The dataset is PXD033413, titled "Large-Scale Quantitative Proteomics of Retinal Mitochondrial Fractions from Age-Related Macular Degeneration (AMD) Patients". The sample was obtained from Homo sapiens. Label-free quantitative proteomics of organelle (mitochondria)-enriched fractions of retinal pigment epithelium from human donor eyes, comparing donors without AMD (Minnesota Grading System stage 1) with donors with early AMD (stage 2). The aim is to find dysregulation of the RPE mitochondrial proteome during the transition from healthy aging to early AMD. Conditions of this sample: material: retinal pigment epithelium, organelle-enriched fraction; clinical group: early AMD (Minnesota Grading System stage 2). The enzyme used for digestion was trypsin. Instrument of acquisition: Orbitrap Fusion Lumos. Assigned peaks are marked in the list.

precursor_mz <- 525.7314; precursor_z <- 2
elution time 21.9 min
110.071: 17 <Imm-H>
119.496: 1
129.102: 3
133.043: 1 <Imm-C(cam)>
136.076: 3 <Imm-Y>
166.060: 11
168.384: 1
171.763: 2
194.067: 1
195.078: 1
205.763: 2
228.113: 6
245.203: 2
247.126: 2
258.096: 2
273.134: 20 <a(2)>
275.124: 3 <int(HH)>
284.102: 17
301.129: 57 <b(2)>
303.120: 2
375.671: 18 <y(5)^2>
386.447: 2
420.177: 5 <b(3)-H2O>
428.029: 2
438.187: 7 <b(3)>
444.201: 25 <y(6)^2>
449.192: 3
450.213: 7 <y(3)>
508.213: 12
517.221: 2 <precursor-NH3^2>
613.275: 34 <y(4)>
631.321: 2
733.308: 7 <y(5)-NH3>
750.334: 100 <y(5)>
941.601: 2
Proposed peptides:
1) YHHYC(+57.02)TR(+14.02): 0.90
Modified residues: carbamidomethylation on C5 and methylation on R7 | Calculated mass: 1049.4501 Da | Matched intensity: 80% | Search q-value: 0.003 | Protein match: RPE-retinal G protein-coupled receptor (RGR, P47804) | Protein's organism: Homo sapiens | Neutral mass: 1049.448 Da | Residues whose order the peaks leave open: C5-R7